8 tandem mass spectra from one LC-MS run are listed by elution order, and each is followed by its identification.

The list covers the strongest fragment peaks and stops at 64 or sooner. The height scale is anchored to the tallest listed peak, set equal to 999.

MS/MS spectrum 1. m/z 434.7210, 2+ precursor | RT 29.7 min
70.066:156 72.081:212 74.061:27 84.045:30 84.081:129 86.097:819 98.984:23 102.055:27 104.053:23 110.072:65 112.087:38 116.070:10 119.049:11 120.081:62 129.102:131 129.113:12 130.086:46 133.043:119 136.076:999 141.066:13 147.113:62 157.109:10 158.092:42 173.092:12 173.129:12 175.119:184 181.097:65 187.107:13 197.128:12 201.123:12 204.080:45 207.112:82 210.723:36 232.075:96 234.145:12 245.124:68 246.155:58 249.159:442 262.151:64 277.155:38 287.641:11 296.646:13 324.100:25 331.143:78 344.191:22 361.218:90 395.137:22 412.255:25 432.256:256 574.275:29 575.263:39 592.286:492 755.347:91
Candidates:
* LYC(+57.02)AVSR (99%)
Peak labels:
72.081,Imm-V
86.097,Imm-L/I
112.087,Imm-R-NH3
129.113,Imm-R
133.043,Imm-C(cam)
136.076,Imm-Y
157.109,y1-H2O
158.092,y1-NH3
175.119,y1
187.107,internal VS
204.080,internal C(+57.02)A-CO
232.075,internal C(+57.02)A
245.124,y2-NH3
249.159,a2
262.151,y2
277.155,b2
287.641,y5-H2O^2+
296.646,y5^2+
324.100,internal YC(+57.02)
331.143,internal C(+57.02)AV
344.191,y3-NH3
361.218,y3
395.137,internal YC(+57.02)A
432.256,y4
574.275,y5-H2O
575.263,y5-NH3
592.286,y5
755.347,y6

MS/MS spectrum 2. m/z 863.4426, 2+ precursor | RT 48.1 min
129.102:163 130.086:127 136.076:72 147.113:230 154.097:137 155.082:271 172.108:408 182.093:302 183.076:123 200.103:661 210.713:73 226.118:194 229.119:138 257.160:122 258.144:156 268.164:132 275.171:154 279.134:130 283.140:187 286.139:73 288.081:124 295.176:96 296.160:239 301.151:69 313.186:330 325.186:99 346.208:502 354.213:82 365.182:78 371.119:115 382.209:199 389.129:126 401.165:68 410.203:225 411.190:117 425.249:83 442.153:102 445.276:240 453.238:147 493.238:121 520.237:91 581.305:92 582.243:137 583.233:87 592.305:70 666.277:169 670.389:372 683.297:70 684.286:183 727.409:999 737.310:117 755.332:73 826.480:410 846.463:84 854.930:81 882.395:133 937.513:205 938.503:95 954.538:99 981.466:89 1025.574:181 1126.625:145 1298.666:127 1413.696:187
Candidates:
* QAIDGDTAQVGPQVAQK (99%)
Peak labels:
129.102,y1-H2O
130.086,y1-NH3
147.113,y1
155.082,internal GP
172.108,a2
182.093,b2-H2O
183.076,b2-NH3
200.103,b2
226.118,internal PQ
229.119,internal ID
257.160,y2-H2O
258.144,y2-NH3
275.171,y2
283.140,internal GPQ
286.139,internal IDG
288.081,internal DGD
295.176,b3-H2O
296.160,b3-NH3
301.151,internal TAQ
313.186,b3
325.186,internal PQV
346.208,y3
382.209,internal QVGP
389.129,internal DGDT
401.165,internal IDGD
410.203,b4-H2O
411.190,b4-NH3
445.276,y4
583.233,b6-NH3
670.389,y6
683.297,b7-H2O
684.286,b7-NH3
727.409,y7
826.480,y8
854.930,prec-NH3^2+
882.395,b9-H2O
937.513,y9-NH3
954.538,y9
981.466,b10-H2O
1025.574,y10
1126.625,y11
1298.666,y13
1413.696,y14

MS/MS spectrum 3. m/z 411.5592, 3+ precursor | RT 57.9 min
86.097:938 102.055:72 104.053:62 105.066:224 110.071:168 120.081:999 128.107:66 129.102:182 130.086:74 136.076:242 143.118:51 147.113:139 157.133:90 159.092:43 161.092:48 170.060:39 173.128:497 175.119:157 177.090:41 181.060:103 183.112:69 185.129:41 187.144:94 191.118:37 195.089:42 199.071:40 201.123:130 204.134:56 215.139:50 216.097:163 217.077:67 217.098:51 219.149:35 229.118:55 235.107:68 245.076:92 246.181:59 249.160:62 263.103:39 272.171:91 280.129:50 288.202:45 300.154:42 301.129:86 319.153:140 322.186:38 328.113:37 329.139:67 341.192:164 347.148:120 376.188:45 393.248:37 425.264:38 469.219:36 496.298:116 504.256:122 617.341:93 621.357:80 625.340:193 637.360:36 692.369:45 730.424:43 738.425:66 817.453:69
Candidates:
* SQVTSLLYHGK (99%)
Peak labels:
86.097,Imm-L/I
110.071,Imm-H
129.102,y1-H2O
130.086,y1-NH3
136.076,Imm-Y
147.113,y1
199.071,b2-NH3
204.134,y2
216.097,b2
341.192,y3
504.256,y4
617.341,y5
730.424,y6
817.453,y7

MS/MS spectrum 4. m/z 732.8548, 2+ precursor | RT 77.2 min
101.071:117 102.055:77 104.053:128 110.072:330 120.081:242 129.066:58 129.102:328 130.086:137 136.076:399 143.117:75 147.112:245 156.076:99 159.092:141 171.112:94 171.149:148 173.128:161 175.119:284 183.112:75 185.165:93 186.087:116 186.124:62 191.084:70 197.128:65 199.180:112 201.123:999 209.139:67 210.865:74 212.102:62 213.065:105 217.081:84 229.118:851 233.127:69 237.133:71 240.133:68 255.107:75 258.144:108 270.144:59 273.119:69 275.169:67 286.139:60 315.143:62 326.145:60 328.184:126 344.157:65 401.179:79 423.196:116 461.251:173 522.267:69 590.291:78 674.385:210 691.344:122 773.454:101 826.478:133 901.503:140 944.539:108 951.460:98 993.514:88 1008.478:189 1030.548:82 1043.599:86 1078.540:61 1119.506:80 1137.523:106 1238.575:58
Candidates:
* MSSEEQVSAILDR (90%)
Peak labels:
101.071,Imm-Q
102.055,Imm-E
104.053,Imm-M
175.119,y1
191.084,a2
273.119,y2-NH3
674.385,y6
773.454,y7
901.503,y8
1030.548,y9

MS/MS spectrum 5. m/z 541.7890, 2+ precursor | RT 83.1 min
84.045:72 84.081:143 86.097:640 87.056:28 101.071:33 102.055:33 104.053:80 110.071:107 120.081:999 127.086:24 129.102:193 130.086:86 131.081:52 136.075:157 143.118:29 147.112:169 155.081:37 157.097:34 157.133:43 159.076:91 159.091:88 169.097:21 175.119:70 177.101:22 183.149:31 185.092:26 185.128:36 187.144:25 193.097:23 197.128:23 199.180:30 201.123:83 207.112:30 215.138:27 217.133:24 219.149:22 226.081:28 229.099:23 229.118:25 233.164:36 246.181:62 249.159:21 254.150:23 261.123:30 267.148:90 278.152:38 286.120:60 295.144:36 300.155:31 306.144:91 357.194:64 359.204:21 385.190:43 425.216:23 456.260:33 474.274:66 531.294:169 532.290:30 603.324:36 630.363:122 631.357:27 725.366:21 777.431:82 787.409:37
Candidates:
* TGFFVGPMVK (99%)
Peak labels:
84.081,Imm-K-NH3
104.053,Imm-M
120.081,Imm-F
127.086,internal GP-CO
129.102,y1-H2O
130.086,y1-NH3
131.081,a2
147.112,y1
155.081,internal GP
157.097,internal VG
159.076,b2
229.099,internal PM
246.181,y2
254.150,internal VGP
267.148,internal FF-CO
278.152,a3
286.120,internal GPM
295.144,internal FF
306.144,b3
385.190,internal VGPM
456.260,y4-H2O
474.274,y4
531.294,y5
630.363,y6
777.431,y7

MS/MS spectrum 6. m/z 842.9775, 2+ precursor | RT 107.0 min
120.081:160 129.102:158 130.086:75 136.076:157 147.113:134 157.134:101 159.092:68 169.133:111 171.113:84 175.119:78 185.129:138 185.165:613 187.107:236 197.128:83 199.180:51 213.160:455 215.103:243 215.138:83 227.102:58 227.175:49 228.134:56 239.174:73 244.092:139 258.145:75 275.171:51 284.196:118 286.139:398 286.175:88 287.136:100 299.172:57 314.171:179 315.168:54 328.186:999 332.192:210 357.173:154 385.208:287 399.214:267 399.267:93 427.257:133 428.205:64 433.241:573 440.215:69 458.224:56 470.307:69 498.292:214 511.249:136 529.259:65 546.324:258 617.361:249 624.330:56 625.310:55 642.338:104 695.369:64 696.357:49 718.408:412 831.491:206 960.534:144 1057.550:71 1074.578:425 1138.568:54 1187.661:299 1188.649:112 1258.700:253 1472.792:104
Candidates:
* IVDVAINEITAITGQK (99%)
Peak labels:
129.102,y1-H2O
130.086,y1-NH3
147.113,y1
157.134,internal AI-CO
171.113,internal VA
185.129,internal AI
185.165,a2
187.107,internal VD-CO
197.128,internal IT-H2O
213.160,b2
215.103,internal VD
215.138,internal IT
228.134,internal IN
244.092,internal NE
258.145,y2-NH3
275.171,y2
284.196,internal VAI
286.139,internal DVA
286.175,internal ITA
287.136,internal TGQ
299.172,internal AIN
314.171,internal VDV
315.168,y3-NH3
328.186,b3
332.192,y3
385.208,internal VDVA
427.257,b4
433.241,y4
458.224,internal NEIT
498.292,b5
546.324,y5
617.361,y6
718.408,y7
831.491,y8
960.534,y9
1057.550,y10-NH3
1074.578,y10
1187.661,y11
1258.700,y12
1472.792,y14

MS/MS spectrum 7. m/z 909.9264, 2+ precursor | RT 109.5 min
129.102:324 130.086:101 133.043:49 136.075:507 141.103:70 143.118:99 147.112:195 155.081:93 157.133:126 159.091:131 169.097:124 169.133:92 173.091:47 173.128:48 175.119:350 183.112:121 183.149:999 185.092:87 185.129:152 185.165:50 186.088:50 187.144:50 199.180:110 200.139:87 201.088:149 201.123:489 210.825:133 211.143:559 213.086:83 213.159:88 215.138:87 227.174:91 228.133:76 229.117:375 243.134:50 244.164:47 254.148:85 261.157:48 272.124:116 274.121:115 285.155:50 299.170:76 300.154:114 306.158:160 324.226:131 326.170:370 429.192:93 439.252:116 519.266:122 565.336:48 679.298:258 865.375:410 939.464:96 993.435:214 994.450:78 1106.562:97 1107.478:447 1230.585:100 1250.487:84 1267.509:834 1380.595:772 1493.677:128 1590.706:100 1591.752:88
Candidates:
* DLPILC(+57.02)NQWC(+57.02)NVMR (99%)
Peak labels:
133.043,Imm-C(cam)
159.091,Imm-W
175.119,y1
183.149,internal LP-CO
199.180,internal IL-CO
201.123,a2
211.143,internal LP
227.174,internal IL
229.117,b2
274.121,internal LC(+57.02)
306.158,y2
324.226,internal LPI
326.170,b3
439.252,b4
519.266,y4
679.298,y5
865.375,y6
993.435,y7
1107.478,y8
1250.487,y9-NH3
1267.509,y9
1380.595,y10
1493.677,y11

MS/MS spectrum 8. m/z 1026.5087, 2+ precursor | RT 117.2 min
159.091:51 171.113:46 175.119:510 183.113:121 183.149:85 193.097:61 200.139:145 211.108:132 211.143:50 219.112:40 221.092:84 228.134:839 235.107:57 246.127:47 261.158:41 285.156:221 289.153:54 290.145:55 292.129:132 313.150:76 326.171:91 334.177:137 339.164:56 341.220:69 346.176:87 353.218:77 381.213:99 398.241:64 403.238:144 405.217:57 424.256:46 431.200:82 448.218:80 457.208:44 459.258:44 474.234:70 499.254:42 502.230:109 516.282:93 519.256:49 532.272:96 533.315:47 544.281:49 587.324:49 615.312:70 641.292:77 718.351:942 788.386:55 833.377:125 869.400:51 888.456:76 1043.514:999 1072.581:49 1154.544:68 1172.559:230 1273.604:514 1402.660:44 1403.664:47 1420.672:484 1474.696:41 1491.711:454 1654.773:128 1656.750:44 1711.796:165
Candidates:
* LNLGYAFTEPIDWELDR (99%)
Peak labels:
159.091,Imm-W
171.113,internal LG
175.119,y1
183.149,internal PI-CO
193.097,internal GY-CO
200.139,a2
211.108,b2-NH3
211.143,internal PI
219.112,internal AF
221.092,internal GY
228.134,b2
235.107,internal YA
285.156,internal NLG
290.145,y2
292.129,internal GYA
326.171,internal PID
334.177,internal LGY
341.220,b3
381.213,b4-NH3
398.241,b4
448.218,internal NLGY
532.272,y4
544.281,b5-NH3
615.312,b6-NH3
641.292,internal PIDWE
718.351,y5
833.377,y6
1043.514,y8
1154.544,y9-H2O
1172.559,y9
1273.604,y10
1402.660,y11-H2O
1403.664,y11-H2O iso1
1420.672,y11
1474.696,y12-NH3
1491.711,y12
1654.773,y13
1711.796,y14

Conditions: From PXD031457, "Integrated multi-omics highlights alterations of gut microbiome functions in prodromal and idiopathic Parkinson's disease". Multi-omics study (metagenomics, metatranscriptomics, metabolomics and metaproteomics) of fecal microbiomes from people with Parkinson's disease, people with idiopathic REM sleep behaviour disorder (a prodrome of Parkinson's disease) and healthy controls. These runs are label-free metaproteomics of stool samples, aimed at functional differences of the gut microbiome between the groups. Sample conditions: organism: human gut metagenome; material: feces. The digesting enzyme was trypsin. Spectra were acquired on Q Exactive HF.